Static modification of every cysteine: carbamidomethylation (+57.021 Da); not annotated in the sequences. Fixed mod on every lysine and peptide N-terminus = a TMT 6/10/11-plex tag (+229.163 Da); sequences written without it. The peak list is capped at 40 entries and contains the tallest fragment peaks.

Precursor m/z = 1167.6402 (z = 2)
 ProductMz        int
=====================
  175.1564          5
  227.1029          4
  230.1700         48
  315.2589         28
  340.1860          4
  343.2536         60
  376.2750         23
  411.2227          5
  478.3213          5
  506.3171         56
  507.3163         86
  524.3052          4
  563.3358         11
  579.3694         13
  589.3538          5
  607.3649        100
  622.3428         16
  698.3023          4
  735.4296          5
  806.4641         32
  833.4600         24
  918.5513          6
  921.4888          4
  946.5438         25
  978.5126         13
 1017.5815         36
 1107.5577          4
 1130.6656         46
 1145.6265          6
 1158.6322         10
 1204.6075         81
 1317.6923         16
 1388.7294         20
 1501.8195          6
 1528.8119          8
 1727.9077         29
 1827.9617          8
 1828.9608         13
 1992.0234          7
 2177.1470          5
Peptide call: IYTPEIALPEGDALDMK (very strong)
Explained intensity: 97%
Species: Oceanidesulfovibrio marinus
Neutral mass: 2333.266 Da
Specificity: one end was not made by the enzyme
Peak assignments: PE internal = 227.10 | intact tag = 230.17 | a1 = 315.26 | PEI internal = 340.19 | b1 = 343.25 | y1 = 376.28 | PEIA internal = 411.22 | a2 = 478.32 | b2 = 506.32 | y2 = 507.32 | PEIAL internal = 524.31 | a3 = 579.37 | b3-H2O = 589.35 | b3 = 607.36 | y3 = 622.34 | y4 = 735.43 | y5 = 806.46 | b5 = 833.46 | a6 = 918.55 | y6 = 921.49 | b6 = 946.54 | y7 = 978.51 | b7 = 1017.58 | y8 = 1107.56 | b8 = 1130.67 | precursor-H2O++ = 1158.63 | y9 = 1204.61 | y10 = 1317.69 | y11 = 1388.73 | y12 = 1501.82 | b12 = 1528.81 | y14 = 1727.91 | b15 = 1827.96 | y15 = 1828.96 | y16 = 1992.02

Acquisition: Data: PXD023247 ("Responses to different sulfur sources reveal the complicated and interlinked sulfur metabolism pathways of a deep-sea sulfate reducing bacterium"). The biological material was derived from Oceanidesulfovibrio marinus. Sample conditions: run type: fraction series; strain: CS1; material: cells. Digestion of the proteins employed trypsin. Note that the data were acquired on Q Exactive Plus with HCD fragmentation.